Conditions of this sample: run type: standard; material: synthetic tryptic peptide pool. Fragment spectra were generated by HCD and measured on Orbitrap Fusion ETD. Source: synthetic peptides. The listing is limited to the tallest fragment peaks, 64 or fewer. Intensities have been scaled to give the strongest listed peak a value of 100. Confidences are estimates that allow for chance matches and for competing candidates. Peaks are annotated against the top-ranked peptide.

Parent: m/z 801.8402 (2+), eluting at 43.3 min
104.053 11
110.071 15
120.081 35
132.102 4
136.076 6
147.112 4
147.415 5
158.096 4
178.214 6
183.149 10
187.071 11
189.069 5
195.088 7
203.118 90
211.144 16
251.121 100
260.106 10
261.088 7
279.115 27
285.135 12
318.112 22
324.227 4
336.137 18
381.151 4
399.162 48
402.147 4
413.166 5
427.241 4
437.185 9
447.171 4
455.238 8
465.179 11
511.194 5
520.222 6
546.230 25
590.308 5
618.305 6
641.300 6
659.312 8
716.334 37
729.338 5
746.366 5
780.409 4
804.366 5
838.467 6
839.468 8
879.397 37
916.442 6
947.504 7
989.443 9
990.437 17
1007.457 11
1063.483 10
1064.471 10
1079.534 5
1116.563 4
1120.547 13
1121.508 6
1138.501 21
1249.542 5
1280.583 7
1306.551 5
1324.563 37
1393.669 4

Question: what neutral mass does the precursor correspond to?
Take the m/z, subtract 1.00728, multiply what remains by 2, and you get 1601.666 Da.

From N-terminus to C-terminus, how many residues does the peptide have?
It has 14 residues.

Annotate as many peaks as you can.
399.16,y4
546.23,y5 +F
659.31,y6 +L
716.33,y7 +G
879.40,y8 +Y
1007.46,y9 +Q
1138.50,y10 +M
1324.56,y12 +GE
279.12,b2 +FM
336.14,b3 +G
465.18,b4 +E
187.07,y2-H2O
381.15,y4-H2O
641.30,y6-H2O
989.44,y9-H2O
990.44,y9-NH3
1306.55,y12-H2O
447.17,b4-H2O
251.12,a2
437.19,a4
189.07,int. MG
195.09,int. HG
260.11,int. MQ
261.09,int. EM
285.14,int. FH
318.11,int. MGE
455.24,int. GLFH
104.05,imm M
110.07,imm H
120.08,imm F
136.08,imm Y

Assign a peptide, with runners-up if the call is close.
  FMGEMQYGLFHGEG (confidence 99%)

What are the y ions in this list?
y4, y5, y6, y7, y8, y9, y10 and y12.

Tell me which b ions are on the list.
b2, b3 and b4.